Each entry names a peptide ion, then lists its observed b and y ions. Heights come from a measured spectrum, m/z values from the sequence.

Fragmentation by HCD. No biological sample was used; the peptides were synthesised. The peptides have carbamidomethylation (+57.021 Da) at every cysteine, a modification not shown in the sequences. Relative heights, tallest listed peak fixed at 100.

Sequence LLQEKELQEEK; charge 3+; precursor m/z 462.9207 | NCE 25
<peaks>
147.113	5% (y1)
227.175	26% (b2)
267.132	1% (y4 2+)
276.155	8% (y2)
306.689	1% (b5 2+)
323.674	1% (y5 2+)
355.234	2% (b3)
371.211	1% (b6 2+)
388.195	1% (y6 2+)
405.198	3% (y3)
427.753	1% (b7 2+)
452.243	5% (y7 2+)
484.277	1% (b4)
491.782	1% (b8 2+)
516.764	15% (y8 2+)
533.257	6% (y4)
556.303	1% (b9 2+)
580.793	100% (y9 2+)
612.372	1% (b5)
620.825	1% (b10 2+)
637.335	97% (y10 2+)
646.341	6% (y5)
741.414	3% (b6)
775.383	8% (y6)
854.498	1% (b7)
903.478	5% (y7)
1032.521	4% (y8)
</peaks>

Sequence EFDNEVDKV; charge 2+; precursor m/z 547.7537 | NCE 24
<peaks>
118.086	33% (y1)
246.181	44% (y2)
277.118	18% (b2)
352.185	5% (y6 2+)
361.208	100% (y3)
409.698	9% (y7 2+)
460.277	76% (y4)
483.232	8% (y8 2+)
589.319	37% (y5)
635.231	10% (b5)
703.362	45% (y6)
734.299	7% (b6)
818.389	93% (y7)
849.326	9% (b7)
965.457	10% (y8)
977.421	5% (b8)
</peaks>

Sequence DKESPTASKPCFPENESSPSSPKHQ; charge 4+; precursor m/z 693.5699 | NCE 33
<peaks>
147.076	41% (y1)
244.129	39% (b2)
255.145	5% (y4 2+)
284.135	58% (y2)
298.661	5% (y5 2+)
329.656	1% (b6 2+)
365.174	1% (b7 2+)
373.172	43% (b3)
390.704	100% (y7 2+)
412.230	8% (y3)
434.220	20% (y8 2+)
460.204	34% (b4)
472.738	1% (b9 2+)
475.220	1% (y13 3+)
477.736	6% (y9 2+)
482.562	1% (b13 3+)
509.283	50% (y4)
524.243	1% (y14 3+)
525.577	1% (b14 3+)
542.257	1% (y10 2+)
596.315	24% (y5)
599.278	4% (y11 2+)
601.280	6% (b11 2+)
606.605	4% (b16 3+)
609.937	1% (y16 3+)
658.304	6% (b6)
674.814	23% (b12 2+)
683.347	32% (y6)
705.325	1% (y19 3+)
712.326	10% (y13 2+)
723.340	4% (b13 2+)
729.341	10% (b7)
771.359	7% (y21 3+)
780.400	89% (y7)
785.860	2% (y14 2+)
787.861	22% (b14 2+)
800.369	4% (y22 3+)
816.373	8% (b8)
844.883	18% (b15 2+)
867.432	20% (y8)
909.404	9% (b16 2+)
914.402	8% (y16 2+)
952.920	2% (b17 2+)
954.464	15% (y9)
978.449	3% (y17 2+)
996.436	3% (b18 2+)
1021.965	1% (y18 2+)
1057.484	2% (y19 2+)
1083.506	2% (y10)
1197.549	2% (y11)
1348.620	2% (b12)
</peaks>

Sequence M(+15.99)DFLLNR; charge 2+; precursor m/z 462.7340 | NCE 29
<peaks>
175.119	19% (y1)
258.169	1% (y4 2+)
263.070	48% (b2)
289.162	35% (y2)
331.703	1% (y5 2+)
402.246	97% (y3)
410.138	41% (b3)
515.330	100% (y4)
523.222	3% (b4)
662.398	80% (y5)
777.425	38% (y6)
</peaks>

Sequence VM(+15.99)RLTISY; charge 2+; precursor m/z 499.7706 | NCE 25
<peaks>
182.081	65% (y1)
247.111	2% (b2)
269.113	95% (y2)
309.176	5% (b5 2+)
365.718	7% (b6 2+)
382.197	4% (y3)
403.212	3% (b3)
409.234	23% (b7 2+)
516.296	6% (b4)
617.344	27% (b5)
730.428	100% (b6)
752.430	7% (y6)
817.460	53% (b7)
899.466	6% (y7)
</peaks>

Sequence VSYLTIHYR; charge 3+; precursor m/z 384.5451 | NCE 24
<peaks>
175.119	6% (y1)
187.108	19% (b2)
238.124	7% (y3 2+)
294.666	6% (y4 2+)
338.182	16% (y2)
345.190	28% (y5 2+)
401.732	48% (y6 2+)
475.241	43% (y3)
483.264	39% (y7 2+)
526.780	82% (y8 2+)
588.325	33% (y4)
689.373	100% (y5)
802.457	54% (y6)
</peaks>

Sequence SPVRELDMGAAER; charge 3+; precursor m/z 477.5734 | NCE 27
<peaks>
175.119	13% (y1)
185.092	7% (b2)
188.103	2% (y3 2+)
223.622	3% (y4 2+)
252.132	3% (y5 2+)
285.156	4% (b5 2+)
304.162	7% (y2)
317.652	7% (y6 2+)
341.698	3% (b6 2+)
375.199	33% (y3)
399.211	29% (b7 2+)
440.262	4% (b4)
446.236	25% (y4)
464.731	3% (b8 2+)
493.242	4% (b9 2+)
503.257	100% (y5)
528.761	1% (b10 2+)
569.304	8% (b5)
574.280	12% (y10 2+)
623.814	37% (y11 2+)
628.801	1% (b12 2+)
634.298	24% (y6)
672.340	17% (y12 2+)
682.388	5% (b6)
749.325	14% (y7)
797.415	58% (b7)
928.456	5% (b8)
985.477	5% (b9)
</peaks>